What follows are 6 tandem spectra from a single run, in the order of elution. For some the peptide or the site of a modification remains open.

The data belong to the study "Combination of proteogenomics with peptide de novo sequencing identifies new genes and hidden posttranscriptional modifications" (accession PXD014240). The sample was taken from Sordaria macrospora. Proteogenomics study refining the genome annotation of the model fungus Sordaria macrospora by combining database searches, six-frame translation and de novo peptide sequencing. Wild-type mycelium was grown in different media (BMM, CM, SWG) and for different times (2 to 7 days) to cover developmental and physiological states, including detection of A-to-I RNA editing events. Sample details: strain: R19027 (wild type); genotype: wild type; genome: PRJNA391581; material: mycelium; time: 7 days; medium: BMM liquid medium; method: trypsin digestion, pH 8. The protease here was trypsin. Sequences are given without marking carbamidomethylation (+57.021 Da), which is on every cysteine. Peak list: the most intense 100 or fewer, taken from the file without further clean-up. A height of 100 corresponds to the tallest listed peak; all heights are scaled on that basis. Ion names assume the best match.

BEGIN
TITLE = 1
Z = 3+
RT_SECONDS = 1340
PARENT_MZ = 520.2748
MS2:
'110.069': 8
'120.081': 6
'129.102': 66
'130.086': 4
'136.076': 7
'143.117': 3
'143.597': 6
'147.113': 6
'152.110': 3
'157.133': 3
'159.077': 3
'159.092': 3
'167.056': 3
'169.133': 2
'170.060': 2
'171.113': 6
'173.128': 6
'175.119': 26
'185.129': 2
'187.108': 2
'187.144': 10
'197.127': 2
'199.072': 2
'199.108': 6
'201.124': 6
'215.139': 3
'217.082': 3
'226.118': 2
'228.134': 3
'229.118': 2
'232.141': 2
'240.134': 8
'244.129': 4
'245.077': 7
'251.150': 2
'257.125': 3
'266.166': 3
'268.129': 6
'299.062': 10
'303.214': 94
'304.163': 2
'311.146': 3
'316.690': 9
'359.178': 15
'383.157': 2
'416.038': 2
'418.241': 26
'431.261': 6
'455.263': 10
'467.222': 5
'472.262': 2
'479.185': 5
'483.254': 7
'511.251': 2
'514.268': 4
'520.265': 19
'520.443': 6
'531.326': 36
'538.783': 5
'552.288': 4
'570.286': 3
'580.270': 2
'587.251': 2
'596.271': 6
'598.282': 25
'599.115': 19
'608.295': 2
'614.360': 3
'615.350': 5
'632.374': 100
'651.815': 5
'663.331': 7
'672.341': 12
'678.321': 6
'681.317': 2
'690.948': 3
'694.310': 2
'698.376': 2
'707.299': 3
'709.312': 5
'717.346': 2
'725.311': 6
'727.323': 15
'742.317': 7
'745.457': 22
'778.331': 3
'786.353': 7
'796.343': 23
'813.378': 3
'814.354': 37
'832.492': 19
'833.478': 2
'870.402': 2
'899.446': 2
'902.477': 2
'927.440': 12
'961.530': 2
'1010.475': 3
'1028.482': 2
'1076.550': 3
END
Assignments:
175.12,y1 +R
303.21,y2 +K
152.11,y2++
418.24,y3 +D
531.33,y4 +L
266.17,y4++
632.37,y5 +T
316.69,y5++
745.46,y6 +L
832.49,y7 +S
961.53,y8 +E
1076.55,y9 +D
538.78,y9++
672.34,y12++ +D(-h2o)GI
483.25,b5
598.28,b6 +D
727.32,b7 +E
814.35,b8 +S
927.44,b9 +L
1028.48,b10 +T
143.60,y2-NH3++
614.36,y5-H2O
615.35,y5-NH3
472.26,y8-H2O++
663.33,y12-H2O++
199.11,b2-NH3
580.27,b6-H2O
709.31,b7-H2O
796.34,b8-H2O
1010.48,b10-H2O
455.26,a5
570.29,a6
899.45,a9
514.27,prec-H2O+++
143.12,GI-CO internal
171.11,GI internal
173.13,SL-CO internal
187.14,LT-CO internal
197.13,LT-H2O internal
199.07,ES-H2O internal
201.12,SL internal
215.14,LT internal
217.08,ES internal
226.12,KD(-h2o) internal
229.12,ID internal
244.13,DK internal
245.08,DE internal
268.13,D(-h2o)GI internal
383.16,D(-h2o)GID internal
Peptide call: SKD(-h2o)GIDESLTLDKR, fair

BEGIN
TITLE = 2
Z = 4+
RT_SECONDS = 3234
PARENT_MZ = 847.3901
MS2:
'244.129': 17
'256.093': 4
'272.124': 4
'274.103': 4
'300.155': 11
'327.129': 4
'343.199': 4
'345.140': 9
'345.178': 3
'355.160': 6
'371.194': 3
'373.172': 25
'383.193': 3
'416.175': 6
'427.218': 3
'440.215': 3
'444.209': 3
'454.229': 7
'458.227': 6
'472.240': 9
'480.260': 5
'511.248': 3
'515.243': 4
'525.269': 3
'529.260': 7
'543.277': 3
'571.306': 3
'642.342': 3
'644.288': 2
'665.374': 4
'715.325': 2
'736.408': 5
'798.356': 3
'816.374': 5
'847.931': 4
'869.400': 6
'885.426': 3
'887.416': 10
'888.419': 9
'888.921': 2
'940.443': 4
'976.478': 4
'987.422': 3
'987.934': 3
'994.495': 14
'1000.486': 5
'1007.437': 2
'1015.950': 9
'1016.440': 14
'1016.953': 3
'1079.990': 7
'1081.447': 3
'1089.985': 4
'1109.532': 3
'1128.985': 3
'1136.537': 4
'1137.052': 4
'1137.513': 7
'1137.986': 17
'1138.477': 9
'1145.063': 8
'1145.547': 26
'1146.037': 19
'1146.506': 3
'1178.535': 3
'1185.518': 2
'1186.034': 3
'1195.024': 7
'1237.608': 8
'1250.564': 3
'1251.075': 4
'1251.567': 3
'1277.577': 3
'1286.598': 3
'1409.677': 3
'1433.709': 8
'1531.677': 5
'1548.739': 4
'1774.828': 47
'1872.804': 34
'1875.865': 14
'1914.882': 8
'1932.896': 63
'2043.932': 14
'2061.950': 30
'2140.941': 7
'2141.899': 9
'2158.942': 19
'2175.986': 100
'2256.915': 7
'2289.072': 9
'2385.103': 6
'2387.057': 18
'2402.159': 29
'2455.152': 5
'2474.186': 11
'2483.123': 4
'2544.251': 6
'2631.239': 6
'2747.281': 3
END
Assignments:
480.26,y4
665.37,y6 +GK
736.41,y7 +A
994.50,y9 +EE
1109.53,y10 +D
1531.68,y13 +RVS(ph)
1872.80,y16 +PED
987.42,y17++ +T
1015.95,y18++ +G
2387.06,y21 +LNE
1250.56,y22++ +L
244.13,b3 +TAA
373.17,b4 +E
472.24,b5 +V
543.28,b6 +A
816.37,b9 +DSA
887.42,b10 +A
1000.49,b11 +L
976.48,y9-H2O
1178.54,y11-H3PO4
1433.71,y13-H3PO4
1548.74,y14-H3PO4
1774.83,y16-H3PO4
1875.87,y17-H3PO4
1932.90,y18-H3PO4
1007.44,y18-NH3++
2061.95,y19-H3PO4
2141.90,y19-H2O
2175.99,y20-H3PO4
2256.92,y20-NH3
1128.99,y20-NH3++
2289.07,y21-H3PO4
1145.06,y21-H3PO4++
1185.52,y21-NH3++
2402.16,y22-H3PO4
2483.12,y22-NH3
1277.58,y23-NH3++
2544.25,y24-H3PO4
2631.24,y25-H3PO4
355.16,b4-H2O
454.23,b5-H2O
525.27,b6-H2O
798.36,b9-H2O
869.40,b10-H2O
345.18,a4
256.09,ADS-H2O internal
272.12,AAE internal
274.10,ADS internal
300.16,AEV internal
343.20,SAAL internal
345.14,ADSA internal
371.19,AAEV internal
888.42,b10 iso1
1251.08,y22++ iso1
1251.57,y22++ iso2
Peptide call: TAAEVADSAALLNEGTPEDRVS(ph)DEEAGKTGFR, good
PTMs: phosphorylation on S22; Mass error: +0.1 ppm; Explained intensity: 69%

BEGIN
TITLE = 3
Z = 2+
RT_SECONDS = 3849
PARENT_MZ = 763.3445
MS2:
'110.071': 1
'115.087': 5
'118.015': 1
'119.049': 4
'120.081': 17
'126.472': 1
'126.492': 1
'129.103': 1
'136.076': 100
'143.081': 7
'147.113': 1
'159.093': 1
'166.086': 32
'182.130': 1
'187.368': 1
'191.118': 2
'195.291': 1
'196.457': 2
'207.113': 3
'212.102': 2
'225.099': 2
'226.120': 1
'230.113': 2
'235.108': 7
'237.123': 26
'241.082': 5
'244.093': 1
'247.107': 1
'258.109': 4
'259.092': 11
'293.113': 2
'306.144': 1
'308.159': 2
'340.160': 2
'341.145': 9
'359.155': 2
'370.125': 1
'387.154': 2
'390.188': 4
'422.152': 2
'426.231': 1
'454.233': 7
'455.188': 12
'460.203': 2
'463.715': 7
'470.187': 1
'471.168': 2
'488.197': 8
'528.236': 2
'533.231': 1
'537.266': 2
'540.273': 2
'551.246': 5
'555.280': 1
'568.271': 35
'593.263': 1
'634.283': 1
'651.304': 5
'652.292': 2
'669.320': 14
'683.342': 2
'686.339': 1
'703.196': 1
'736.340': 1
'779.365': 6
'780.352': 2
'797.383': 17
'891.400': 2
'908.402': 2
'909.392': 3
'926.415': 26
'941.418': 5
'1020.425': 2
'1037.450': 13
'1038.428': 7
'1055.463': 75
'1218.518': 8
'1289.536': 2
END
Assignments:
166.09,y1 +F
237.12,y2 +A
308.16,y3 +A
212.10,b2 +NP
340.16,b3 +Q
455.19,b4 +D
568.27,b5 +I
669.32,b6 +T
797.38,b7 +Q
926.42,b8 +E
1055.46,b9 +E
1218.52,b10 +Y
551.25,b5-NH3
651.30,b6-H2O
652.29,b6-NH3
779.37,b7-H2O
780.35,b7-NH3
908.40,b8-H2O
909.39,b8-NH3
1037.45,b9-H2O
1038.43,b9-NH3
540.27,a5
115.09,AA-CO internal
143.08,AA internal
207.11,YA-CO internal
226.12,PQ internal
230.11,TQ internal
235.11,YA internal
241.08,EE-H2O internal
244.09,QD internal
258.11,QE internal
259.09,EE internal
293.11,EY internal
306.14,YAA internal
341.15,PQD internal
359.16,TQE internal
422.15,EEY internal
488.20,TQEE internal
555.28,PQDIT internal
120.08,immonium F
136.08,immonium Y
Peptide call: NPQDITQEEYAAF, firm
PTMs: none; Mass error: +0.8 ppm; Explained intensity: 87%; Peptide ends: one end was not made by the enzyme

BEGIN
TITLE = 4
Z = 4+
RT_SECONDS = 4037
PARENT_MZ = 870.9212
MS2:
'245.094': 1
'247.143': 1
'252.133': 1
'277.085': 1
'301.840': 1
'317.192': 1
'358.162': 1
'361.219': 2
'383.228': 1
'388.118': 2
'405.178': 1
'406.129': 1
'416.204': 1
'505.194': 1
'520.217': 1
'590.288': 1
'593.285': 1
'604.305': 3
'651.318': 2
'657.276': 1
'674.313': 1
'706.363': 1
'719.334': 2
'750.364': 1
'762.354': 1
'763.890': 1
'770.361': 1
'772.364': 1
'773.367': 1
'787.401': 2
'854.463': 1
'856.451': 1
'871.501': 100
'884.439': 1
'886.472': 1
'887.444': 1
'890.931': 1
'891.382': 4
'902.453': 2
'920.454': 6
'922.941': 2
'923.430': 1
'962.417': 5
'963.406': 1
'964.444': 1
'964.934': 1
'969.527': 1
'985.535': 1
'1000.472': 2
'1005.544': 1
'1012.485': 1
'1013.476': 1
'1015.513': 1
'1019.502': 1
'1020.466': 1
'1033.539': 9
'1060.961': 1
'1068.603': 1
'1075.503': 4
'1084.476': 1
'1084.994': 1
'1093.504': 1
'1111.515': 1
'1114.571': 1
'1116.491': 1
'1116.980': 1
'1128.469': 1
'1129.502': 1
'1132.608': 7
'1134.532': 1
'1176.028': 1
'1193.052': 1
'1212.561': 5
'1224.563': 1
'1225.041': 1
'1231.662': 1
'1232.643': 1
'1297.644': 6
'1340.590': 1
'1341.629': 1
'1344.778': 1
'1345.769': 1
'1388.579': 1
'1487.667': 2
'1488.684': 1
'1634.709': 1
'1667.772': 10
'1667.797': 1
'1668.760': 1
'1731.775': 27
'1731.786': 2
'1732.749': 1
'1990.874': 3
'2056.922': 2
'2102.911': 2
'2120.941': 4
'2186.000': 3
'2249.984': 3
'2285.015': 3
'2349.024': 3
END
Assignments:
361.22,y3 +SVR
604.31,y5 +QD
719.33,y6 +D
891.38,y8 +GD
962.42,y9 +A
1075.50,y10 +L
1212.56,y11 +H
2120.94,y18
1060.96,y18++
2249.98,y19 +E
1224.56,y21++ +VV
247.14,b2 +FV
651.32,b5 +KEM(ox)
920.45,b8 +PTA
1033.54,b9 +I
1132.61,b10 +V
2102.91,y18-H2O
1116.49,y19-H2O++
416.20,b7-H2O++
856.45,b8-CH4SO
902.45,b8-H2O
1068.60,b10-CH4SO
1005.54,a9
245.09,M(ox)P internal
277.09,EM(ox) internal
358.16,VEE internal
383.23,PTAI internal
405.18,KEM(ox) internal
Peptide call: FVKEM(ox)PTAIVVEEMIPM(diox)FQHLAGDDQDSVR, tentative or FVKEM(ox)PTAIVVEEM(diox)IPMFQHLAGDDQDSVR, tentative
Too few site-determining ions to place the modification firmly.

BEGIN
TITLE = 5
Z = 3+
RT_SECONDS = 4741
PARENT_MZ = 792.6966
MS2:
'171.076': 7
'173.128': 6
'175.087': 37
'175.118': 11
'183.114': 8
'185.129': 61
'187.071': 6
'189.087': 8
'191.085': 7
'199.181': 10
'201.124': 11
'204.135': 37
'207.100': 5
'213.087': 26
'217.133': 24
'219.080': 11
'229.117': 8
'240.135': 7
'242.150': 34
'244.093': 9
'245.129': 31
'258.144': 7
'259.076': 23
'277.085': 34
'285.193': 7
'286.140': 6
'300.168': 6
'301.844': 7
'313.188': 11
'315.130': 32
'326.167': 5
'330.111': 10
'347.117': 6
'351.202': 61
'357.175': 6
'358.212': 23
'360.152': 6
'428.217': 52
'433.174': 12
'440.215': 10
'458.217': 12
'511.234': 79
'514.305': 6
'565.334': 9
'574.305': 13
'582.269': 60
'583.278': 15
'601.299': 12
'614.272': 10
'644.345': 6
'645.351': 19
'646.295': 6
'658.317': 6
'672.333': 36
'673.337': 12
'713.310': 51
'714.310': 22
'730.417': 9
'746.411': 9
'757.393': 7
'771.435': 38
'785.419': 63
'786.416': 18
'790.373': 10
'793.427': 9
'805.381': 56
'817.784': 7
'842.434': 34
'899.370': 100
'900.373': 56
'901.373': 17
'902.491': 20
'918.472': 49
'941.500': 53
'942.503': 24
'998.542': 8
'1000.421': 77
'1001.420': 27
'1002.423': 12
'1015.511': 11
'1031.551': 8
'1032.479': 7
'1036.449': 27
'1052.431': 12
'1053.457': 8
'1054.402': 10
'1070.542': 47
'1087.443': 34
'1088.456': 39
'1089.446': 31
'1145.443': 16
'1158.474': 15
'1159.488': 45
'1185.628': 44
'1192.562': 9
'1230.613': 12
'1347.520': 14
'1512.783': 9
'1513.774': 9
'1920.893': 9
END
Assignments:
204.14,y2 +GK
351.20,y3 +F
511.23,y4 +C
582.27,y5 +A
713.31,y6 +M
899.37,y8 +GE
1000.42,y9 +T
1087.44,y10 +S
1158.47,y11 +A
185.13,b2 +LA
242.15,b3 +G
313.19,b4 +A
428.22,b5 +D
672.33,b7 +PF
785.42,b8 +L
842.43,b9 +G
941.50,b10 +V
1070.54,b11 +E
285.19,a4
171.08,ST-H2O internal
187.07,AD internal
189.09,ST internal
191.09,M(ox)A-CO internal
201.12,VE-CO internal
213.09,DP internal
217.13,PF-CO internal
219.08,M(ox)A internal
229.12,VE internal
244.09,GAD internal
245.13,PF internal
259.08,EM(ox)-H2O internal
277.09,EM(ox) internal
286.14,GVE internal
315.13,AGAD internal
358.21,PFL internal
360.15,DPF internal
433.17,GVEM(ox) internal
514.31,PFLGV internal
673.34,b7 iso1
714.31,y6 iso1
786.42,b8 iso1
900.37,y8 iso1
901.37,y8 iso2
942.50,b10 iso1
1001.42,y9 iso1
1002.42,y9 iso2
1088.46,y10 iso1
Peptide call: LAGADPFLGVEM(ox)ASTGEMACFGK isolated at M+1, firm
PTMs: oxidation on M12; Explained intensity: 65%

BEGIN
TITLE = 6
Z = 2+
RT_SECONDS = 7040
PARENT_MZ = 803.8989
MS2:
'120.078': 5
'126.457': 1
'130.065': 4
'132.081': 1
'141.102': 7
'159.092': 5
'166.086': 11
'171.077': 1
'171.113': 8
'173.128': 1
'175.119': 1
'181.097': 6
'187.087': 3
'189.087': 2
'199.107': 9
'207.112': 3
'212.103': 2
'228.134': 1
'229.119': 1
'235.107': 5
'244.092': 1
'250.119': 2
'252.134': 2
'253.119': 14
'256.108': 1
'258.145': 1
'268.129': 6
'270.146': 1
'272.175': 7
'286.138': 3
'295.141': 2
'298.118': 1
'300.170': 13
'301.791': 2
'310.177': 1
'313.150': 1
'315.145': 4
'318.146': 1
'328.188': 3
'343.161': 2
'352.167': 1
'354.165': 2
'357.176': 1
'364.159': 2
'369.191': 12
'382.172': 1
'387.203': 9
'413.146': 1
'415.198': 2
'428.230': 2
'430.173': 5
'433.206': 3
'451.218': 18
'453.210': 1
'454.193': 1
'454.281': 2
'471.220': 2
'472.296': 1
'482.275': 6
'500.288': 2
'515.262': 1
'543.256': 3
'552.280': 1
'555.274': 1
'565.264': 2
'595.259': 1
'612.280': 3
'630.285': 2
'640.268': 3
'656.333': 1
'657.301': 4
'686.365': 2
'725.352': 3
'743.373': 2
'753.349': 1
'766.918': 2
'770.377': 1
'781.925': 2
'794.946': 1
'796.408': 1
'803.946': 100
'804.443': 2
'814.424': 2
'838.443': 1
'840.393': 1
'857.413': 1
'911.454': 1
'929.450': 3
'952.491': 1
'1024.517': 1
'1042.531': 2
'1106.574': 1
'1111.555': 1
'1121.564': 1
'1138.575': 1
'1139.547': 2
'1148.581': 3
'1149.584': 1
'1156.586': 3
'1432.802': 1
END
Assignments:
166.09,y1 +F
253.12,y2 +S
354.17,y3 +T
451.22,y4 +P
565.26,y5 +N
300.17,b2 +LW
387.20,b3 +S
500.29,b4 +I
686.37,b5 +W
814.42,b6 +Q
929.45,b7 +D
1042.53,b8 +L
1156.59,b9 +N
235.11,y2-H2O
433.21,y4-H2O
369.19,b3-H2O
482.28,b4-H2O
796.41,b6-H2O
1024.52,b8-H2O
1138.58,b9-H2O
1139.55,b9-NH3
272.18,a2
171.08,TS-H2O internal
171.11,PT-CO internal
181.10,PT-H2O internal
189.09,TS internal
199.11,PT internal
212.10,NP internal
228.13,LN internal
229.12,DL internal
244.09,QD internal
268.13,PTS-H2O internal
286.14,PTS internal
295.14,NPT-H2O internal
313.15,NPT internal
315.15,WQ internal
343.16,DLN internal
357.18,QDL internal
428.23,IWQ internal
430.17,WQD internal
471.22,QDLN internal
515.26,SIWQ internal
543.26,IWQD internal
159.09,immonium W
Peptide call: LWSIWQDLNPTSF, firm
PTMs: none; Mass error: +0.3 ppm; Explained intensity: 49%; Peptide ends: one end was not made by the enzyme